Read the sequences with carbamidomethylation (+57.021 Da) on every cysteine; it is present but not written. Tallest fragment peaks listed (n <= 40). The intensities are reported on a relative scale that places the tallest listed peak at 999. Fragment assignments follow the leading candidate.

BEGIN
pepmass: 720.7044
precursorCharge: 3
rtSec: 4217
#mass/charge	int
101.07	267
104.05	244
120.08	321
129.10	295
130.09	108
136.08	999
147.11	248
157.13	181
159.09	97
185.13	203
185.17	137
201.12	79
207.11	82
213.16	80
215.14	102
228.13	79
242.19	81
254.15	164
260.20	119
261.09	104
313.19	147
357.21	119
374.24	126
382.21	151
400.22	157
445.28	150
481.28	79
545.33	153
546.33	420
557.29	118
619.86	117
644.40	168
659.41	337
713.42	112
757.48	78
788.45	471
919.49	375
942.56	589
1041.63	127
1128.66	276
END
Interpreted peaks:
ion	m/z
y1	147.11
y2	260.20
y3	374.24
y4	445.28
y5	546.33
y6	659.41
y7	788.45
y8	919.49
b2	242.19
b3	357.21
b7	713.42
y1-H2O	129.10
y1-NH3	130.09
internal-LT	215.14
internal-NL	228.13
internal-ME	261.09
Imm-M	104.05
Imm-Y	136.08
Likeliest peptide: LKDLATAYDSYMELTANLK
Posterior probability: 0.99
Modified residues: none | Molecular formula: C96H154N22O32S | Calculated monoisotopic mass: 2159.0820 Da | Explained intensity: 54% | Backbone bonds with an ion: 11 of 18 | Measured neutral mass: 2159.091 Da
Looks chimeric with: ALQSVGQIVGEVLK (2+, m/z 720.93): b2 185.13, b3 313.19, b4 400.22, y5 545.33, y6 644.40, y7 757.48, y9 942.56, y10 1041.63, y11 1128.66

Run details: Material from Actinia fragacea was analysed. Sample details: extract: SDT buffer protein extract, trypsin digest. The protease used was trypsin. Acquisition: HCD on Q Exactive HF.